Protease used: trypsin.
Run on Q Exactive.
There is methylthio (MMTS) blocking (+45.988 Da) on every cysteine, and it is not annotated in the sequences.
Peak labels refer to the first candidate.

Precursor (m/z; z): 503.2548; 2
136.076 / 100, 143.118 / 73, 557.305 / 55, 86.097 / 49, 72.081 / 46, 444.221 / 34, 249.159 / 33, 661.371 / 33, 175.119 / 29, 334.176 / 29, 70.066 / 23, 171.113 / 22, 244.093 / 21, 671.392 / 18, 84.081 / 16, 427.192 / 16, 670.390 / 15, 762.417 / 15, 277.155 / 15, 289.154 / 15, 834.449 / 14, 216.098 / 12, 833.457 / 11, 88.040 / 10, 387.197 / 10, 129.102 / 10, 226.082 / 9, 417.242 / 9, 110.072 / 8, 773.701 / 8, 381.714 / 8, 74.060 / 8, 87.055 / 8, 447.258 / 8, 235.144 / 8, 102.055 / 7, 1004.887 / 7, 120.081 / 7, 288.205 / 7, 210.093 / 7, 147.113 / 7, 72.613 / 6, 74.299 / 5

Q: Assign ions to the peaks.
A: P immonium = 70.07 | T immonium = 74.06 | L/I immonium = 86.10 | a1+ = 87.06 | E immonium = 102.06 | F immonium = 120.08 | y1+ = 175.12 | a2+ = 216.10 | b2-H2O+ = 226.08 | b2+ = 244.09 | y2+ = 288.21 | y6++ = 381.71 | y3+ = 417.24 | y5+ = 661.37 | y6+ = 762.42

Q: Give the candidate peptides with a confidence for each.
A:
* NETPFELR (near certain)

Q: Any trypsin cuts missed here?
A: No.

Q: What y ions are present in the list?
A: y1, y2, y3, y5 and y6.

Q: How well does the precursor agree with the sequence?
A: m/z calculated: 503.2536. Resulting error: +2.3 ppm.